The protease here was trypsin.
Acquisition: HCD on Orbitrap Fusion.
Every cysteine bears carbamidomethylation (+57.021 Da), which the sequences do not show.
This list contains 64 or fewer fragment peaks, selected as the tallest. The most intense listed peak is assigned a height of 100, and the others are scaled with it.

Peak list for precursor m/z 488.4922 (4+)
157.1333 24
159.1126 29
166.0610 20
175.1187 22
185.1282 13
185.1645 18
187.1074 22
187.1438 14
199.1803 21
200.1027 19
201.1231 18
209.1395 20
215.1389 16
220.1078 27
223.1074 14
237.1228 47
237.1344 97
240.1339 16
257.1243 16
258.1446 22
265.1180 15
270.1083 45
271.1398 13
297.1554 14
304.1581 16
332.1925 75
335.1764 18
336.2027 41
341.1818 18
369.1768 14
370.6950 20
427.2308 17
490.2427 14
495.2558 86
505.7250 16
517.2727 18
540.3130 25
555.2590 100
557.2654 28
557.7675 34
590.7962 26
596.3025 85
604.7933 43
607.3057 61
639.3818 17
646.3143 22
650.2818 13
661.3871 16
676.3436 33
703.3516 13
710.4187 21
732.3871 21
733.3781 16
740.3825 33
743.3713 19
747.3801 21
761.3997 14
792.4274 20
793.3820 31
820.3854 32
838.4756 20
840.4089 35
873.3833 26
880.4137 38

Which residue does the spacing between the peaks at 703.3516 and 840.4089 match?
The spacing of 137.0573 matches histidine (H), whose residue mass is 137.0589.

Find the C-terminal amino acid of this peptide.
Lysine (K)

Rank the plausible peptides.
VHVHTEHPGDVFTYGQK
Match probability: 99%

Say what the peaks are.
209.1395,a2
237.1344,b2
258.1446,y2-NH3
270.1083,internal-PGD
332.1925,y3
336.2027,b3
369.1768,internal-PGDV
495.2558,y4
555.2590,b10 2+
596.3025,y5
604.7933,b11 2+
703.3516,b6
743.3713,y6
840.4089,b7

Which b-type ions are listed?
b2, b3, b6, b7, b10 and b11.

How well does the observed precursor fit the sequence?
m/z calculated: 488.4919. Resulting error: +0.7 ppm.